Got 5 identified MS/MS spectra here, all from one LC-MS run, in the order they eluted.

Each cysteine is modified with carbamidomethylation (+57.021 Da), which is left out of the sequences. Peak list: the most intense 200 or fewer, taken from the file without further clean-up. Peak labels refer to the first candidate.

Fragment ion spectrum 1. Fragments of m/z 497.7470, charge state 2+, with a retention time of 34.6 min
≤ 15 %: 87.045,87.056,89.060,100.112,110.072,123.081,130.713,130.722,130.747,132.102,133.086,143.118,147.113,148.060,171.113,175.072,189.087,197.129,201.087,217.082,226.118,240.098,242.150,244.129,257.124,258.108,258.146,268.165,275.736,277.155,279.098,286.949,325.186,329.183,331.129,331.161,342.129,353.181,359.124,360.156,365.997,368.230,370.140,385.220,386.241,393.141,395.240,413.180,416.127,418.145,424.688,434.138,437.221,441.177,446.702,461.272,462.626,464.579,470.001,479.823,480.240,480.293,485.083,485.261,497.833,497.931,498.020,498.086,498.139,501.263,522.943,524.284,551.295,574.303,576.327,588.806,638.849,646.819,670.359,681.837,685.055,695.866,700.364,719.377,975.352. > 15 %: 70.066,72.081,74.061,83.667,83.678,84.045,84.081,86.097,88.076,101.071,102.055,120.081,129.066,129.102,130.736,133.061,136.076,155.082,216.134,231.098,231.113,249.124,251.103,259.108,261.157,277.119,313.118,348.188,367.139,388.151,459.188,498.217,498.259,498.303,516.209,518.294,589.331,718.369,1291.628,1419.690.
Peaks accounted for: 133.061 -> y1, 261.157 -> y2, 348.188 -> y3, 461.272 -> y4, 518.294 -> y5, 589.331 -> y6, 718.369 -> y7, 277.119 -> b2, 244.129 -> y2-17, 331.161 -> y3-17, 501.263 -> y5-17, 700.364 -> y7-18, 259.108 -> b2-18, 388.151 -> b3-18, 459.188 -> b4-18, 516.209 -> b5-18, 102.055 -> a1, 249.124 -> a2, 240.098 -> int EAG-18, 242.150 -> int AGI, 258.108 -> int EAG, 258.146 -> int GIS, 329.183 -> int AGIS, 386.241 -> int GISK, 84.045 -> immonium E-18, 84.081 -> immonium K-17, 86.097 -> immonium L/I, 87.056 -> immonium N, 120.081 -> immonium F, 719.377 -> y7+i
Peptide call: EFEAGISKN
Assignment confidence: high
Chemical formula: C43H67N11O16
Intensity explained: 34%
Bonds covered: 7 of 8
Order not fixed by the main ion series: E1-F2

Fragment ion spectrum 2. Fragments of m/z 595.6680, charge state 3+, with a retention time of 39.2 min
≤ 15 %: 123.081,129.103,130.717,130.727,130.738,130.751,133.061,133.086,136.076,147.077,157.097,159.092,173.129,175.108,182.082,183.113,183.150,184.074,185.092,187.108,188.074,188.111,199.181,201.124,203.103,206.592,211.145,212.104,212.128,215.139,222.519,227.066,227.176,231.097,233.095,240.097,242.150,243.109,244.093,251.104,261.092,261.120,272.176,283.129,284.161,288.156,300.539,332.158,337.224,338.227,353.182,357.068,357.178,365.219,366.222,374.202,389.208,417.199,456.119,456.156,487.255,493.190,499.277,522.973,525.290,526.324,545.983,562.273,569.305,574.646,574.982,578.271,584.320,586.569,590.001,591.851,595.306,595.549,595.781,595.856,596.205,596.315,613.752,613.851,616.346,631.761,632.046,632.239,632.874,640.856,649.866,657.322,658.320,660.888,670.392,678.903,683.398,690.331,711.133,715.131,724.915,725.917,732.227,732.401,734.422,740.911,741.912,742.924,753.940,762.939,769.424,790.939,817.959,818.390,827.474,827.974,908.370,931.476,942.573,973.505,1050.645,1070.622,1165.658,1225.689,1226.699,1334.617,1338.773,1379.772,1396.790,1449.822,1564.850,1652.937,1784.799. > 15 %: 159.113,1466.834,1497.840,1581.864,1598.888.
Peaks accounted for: 133.061 -> y1, 261.120 -> y2, 374.202 -> y3, 657.322 -> y6, 591.851 -> y10^2, 1396.790 -> y12, 1497.840 -> y13, 1598.888 -> y14, 187.108 -> b2, 288.156 -> b3, 389.208 -> b4, 762.939 -> b14^2, 1652.937 -> b15, 243.109 -> y2-18, 244.093 -> y2-17, 357.178 -> y3-17, 640.856 -> y11-17^2, 1379.772 -> y12-17, 740.911 -> y13-17^2, 1581.864 -> y14-17, 790.939 -> y14-18^2, 753.940 -> b14-18^2, 817.959 -> b15-18^2, 159.113 -> a2, 173.129 -> int VT-28, 175.108 -> int TT-28, 183.113 -> int VT-18, 185.092 -> int TT-18, 201.124 -> int VT, 203.103 -> int TT, 242.150 -> int LQ, 417.199 -> int TTVD, 188.111 -> b2+i, 658.320 -> y6+i
Peptide call: SVTTVDLKRKPADLQN
Assignment confidence: fairly high
Chemical formula: C76H133N23O26
Intensity explained: 58%
Bonds covered: 8 of 15
Order not fixed by the main ion series: S1-V2, V5-D6, L7-K10, P11-D13

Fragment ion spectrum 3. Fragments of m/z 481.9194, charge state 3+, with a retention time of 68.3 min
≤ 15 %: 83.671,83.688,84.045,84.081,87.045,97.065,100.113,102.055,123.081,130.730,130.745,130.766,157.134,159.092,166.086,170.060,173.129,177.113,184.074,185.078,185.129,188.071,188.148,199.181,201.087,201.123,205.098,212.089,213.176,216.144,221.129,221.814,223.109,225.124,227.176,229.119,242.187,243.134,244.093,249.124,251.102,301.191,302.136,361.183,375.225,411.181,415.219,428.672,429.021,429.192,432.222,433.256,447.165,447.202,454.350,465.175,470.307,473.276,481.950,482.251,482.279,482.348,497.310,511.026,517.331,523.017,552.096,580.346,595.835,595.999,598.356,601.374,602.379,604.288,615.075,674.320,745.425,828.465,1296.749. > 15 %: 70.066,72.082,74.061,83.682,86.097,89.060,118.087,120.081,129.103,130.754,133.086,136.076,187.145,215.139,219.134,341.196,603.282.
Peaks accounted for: 361.183 -> y3, 432.222 -> y4, 603.282 -> y6, 674.320 -> y7, 302.136 -> b3, 415.219 -> b4, 74.061 -> a1, 84.045 -> immonium E-18, 86.097 -> immonium L/I, 102.055 -> immonium E, 604.288 -> y6+i
Peptide call: TAEILELAGNAARD
Assignment confidence: fairly high
Chemical formula: C60H102N18O23
Intensity explained: 19%
Bonds covered: 6 of 13
Order not fixed by the main ion series: T1-E3, L5-L7, G9-N10, A12-D14

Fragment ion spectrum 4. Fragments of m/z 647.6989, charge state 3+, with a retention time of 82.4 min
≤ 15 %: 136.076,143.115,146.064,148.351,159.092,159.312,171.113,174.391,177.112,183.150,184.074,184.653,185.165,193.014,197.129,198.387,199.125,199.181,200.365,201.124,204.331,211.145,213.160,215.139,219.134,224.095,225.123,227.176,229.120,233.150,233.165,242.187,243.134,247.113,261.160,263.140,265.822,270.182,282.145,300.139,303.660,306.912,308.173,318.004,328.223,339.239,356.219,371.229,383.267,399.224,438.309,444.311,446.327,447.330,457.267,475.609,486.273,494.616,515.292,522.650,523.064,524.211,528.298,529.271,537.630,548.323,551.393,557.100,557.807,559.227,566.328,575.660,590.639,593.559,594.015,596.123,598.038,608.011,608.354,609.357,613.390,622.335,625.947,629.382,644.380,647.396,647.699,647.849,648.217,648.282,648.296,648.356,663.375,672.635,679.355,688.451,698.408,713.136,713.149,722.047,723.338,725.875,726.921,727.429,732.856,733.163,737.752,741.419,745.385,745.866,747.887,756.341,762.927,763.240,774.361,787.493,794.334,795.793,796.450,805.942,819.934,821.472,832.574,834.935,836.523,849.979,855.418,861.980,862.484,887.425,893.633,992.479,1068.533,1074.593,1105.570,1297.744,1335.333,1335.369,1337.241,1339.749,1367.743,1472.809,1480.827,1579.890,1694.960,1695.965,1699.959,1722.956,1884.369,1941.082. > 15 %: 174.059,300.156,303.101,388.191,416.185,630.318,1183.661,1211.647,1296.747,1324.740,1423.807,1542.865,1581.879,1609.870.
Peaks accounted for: 219.134 -> y2, 855.418 -> y8, 992.479 -> y9, 1105.570 -> y10, 1542.865 -> y14, 821.472 -> y15^2, 849.979 -> y16^2, 243.134 -> b2, 300.156 -> b3, 399.224 -> b4, 836.523 -> b8, 608.354 -> b11^2, 1472.809 -> b14, 1609.870 -> b15, 1722.956 -> b16, 861.980 -> b16^2, 201.124 -> y2-18, 762.927 -> y14-18^2, 225.123 -> b2-18, 282.145 -> b3-18, 215.139 -> a2, 371.229 -> a4, 1581.879 -> a15, 1694.960 -> a16, 647.699 -> prec^3, 1941.082 -> prec, 270.182 -> int IGV, 308.173 -> int GHI, 339.239 -> int PIK, 438.309 -> int VPIK, 551.393 -> int PIKVL, 688.451 -> int PIKVLH, 862.484 -> b16^2+i, 1695.965 -> a16+i
Peptide call: (+42.01)-SIGVPIKVLHEAEGHIVT
Assignment confidence: high
Chemical formula: C88H145N23O26
Intensity explained: 37%
Bonds covered: 10 of 17
Order not fixed by the main ion series: S1-I2, P5-V8, A12-G14, V17-T18

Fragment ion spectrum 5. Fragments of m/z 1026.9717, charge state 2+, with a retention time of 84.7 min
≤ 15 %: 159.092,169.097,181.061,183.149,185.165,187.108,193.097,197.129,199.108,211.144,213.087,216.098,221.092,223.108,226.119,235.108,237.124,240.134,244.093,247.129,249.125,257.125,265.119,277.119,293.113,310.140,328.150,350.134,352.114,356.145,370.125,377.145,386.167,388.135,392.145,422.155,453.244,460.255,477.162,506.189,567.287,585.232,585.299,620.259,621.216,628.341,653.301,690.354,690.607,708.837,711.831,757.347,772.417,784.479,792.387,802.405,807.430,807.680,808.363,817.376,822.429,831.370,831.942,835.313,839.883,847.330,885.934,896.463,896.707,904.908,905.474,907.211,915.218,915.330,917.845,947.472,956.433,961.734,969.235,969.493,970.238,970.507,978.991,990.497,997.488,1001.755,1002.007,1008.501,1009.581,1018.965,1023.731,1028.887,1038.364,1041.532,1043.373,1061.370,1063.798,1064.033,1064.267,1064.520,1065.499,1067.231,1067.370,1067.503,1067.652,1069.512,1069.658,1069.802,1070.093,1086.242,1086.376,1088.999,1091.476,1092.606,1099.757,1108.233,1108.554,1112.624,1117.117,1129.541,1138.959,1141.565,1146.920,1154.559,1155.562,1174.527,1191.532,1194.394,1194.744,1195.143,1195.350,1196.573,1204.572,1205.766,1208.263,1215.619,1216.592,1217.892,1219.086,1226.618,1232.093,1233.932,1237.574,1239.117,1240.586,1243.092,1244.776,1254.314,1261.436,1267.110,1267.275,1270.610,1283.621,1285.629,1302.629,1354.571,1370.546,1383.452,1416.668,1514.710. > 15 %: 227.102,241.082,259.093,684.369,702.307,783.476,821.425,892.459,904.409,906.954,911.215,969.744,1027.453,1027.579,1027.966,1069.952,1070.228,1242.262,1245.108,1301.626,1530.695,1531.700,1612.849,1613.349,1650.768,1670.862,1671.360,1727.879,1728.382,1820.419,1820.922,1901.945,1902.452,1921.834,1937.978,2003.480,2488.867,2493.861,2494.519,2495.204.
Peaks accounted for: 247.129 -> y2, 257.125 -> b3, 386.167 -> b4, 585.299 -> b6, 684.369 -> b7, 821.425 -> b8, 892.459 -> b9, 1154.559 -> b11, 1301.626 -> b12, 1530.695 -> b14, 1921.834 -> b17, 620.259 -> y5-18, 567.287 -> b6-18, 1283.621 -> b12-18, 822.429 -> b8+i, 1155.562 -> b11+i, 1302.629 -> b12+i, 1531.700 -> b14+i
Peptide call: AANEKAVHADFFNDFEDL
Assignment confidence: high
Chemical formula: C92H129N23O31
Intensity explained: 15%
Bonds covered: 11 of 17
Order not fixed by the main ion series: A1-N3, K5-A6, D10-F11, N13-D14, F15-E16

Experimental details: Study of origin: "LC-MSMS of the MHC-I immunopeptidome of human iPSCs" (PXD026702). The sample was taken from Homo sapiens. Sample conditions: strain: Fibro-iPSC; material: cells; treatment: untreated; extract: MHC class I immunoprecipitation (W6/32). The samples were not digested with a protease. Which instrument? Q Exactive HF.